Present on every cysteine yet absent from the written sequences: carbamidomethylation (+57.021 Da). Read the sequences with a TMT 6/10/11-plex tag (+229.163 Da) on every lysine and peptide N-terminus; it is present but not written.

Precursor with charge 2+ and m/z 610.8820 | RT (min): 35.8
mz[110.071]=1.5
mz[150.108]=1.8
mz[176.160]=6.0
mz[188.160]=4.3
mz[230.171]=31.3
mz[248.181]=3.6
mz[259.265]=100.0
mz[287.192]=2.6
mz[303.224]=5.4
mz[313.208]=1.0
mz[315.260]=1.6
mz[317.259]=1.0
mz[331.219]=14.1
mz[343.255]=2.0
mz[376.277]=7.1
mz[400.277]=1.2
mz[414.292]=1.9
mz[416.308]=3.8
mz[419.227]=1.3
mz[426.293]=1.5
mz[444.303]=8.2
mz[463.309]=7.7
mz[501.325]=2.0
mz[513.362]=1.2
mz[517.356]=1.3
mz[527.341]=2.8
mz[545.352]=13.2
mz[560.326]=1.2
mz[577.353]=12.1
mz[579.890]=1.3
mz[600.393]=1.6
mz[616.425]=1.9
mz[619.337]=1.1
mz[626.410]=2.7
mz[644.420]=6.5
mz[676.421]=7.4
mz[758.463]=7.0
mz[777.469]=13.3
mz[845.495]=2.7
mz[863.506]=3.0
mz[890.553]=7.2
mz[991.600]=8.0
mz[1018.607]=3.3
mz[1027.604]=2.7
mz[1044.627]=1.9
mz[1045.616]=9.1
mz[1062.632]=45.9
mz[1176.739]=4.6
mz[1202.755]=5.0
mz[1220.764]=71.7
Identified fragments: 376.277 y1 | 463.309 y2 | 577.353 y3 | 676.421 y4 | 777.469 y5 | 890.553 y6 | 331.219 b1 | 444.303 b2 | 545.352 b3 | 644.420 b4 | 758.463 b5 | 845.495 b6 | 560.326 y3-17 | 426.293 b2-18 | 527.341 b3-18 | 626.410 b4-18 | 303.224 a1 | 416.308 a2 | 517.356 a3 | 616.425 a4 | 1220.764 prec | 230.171 tag ion
Best hit: TITVNSK (99%)
Modified residues: only the fixed ones; Molecular formula: C48[13C]8H99N11[15N]2O16; Monoisotopic mass: 1219.7542 Da; Precursor mass error: -3.9 ppm; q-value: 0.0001; From protein: Cell shape-determining protein Mbl (mbl, P39751); Protein positions: 236-242; Observed mass: 1219.749 Da

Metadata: The biological source of the sample is Bacillus subtilis PY79. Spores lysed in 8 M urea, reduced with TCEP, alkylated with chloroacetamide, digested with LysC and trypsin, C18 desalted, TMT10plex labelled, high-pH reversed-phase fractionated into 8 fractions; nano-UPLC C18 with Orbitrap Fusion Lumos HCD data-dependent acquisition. Experimental condition: strain: PY79; material: mature spores; extract: high pH reversed-phase peptide fraction; fraction: 6. The enzyme used for digestion was trypsin.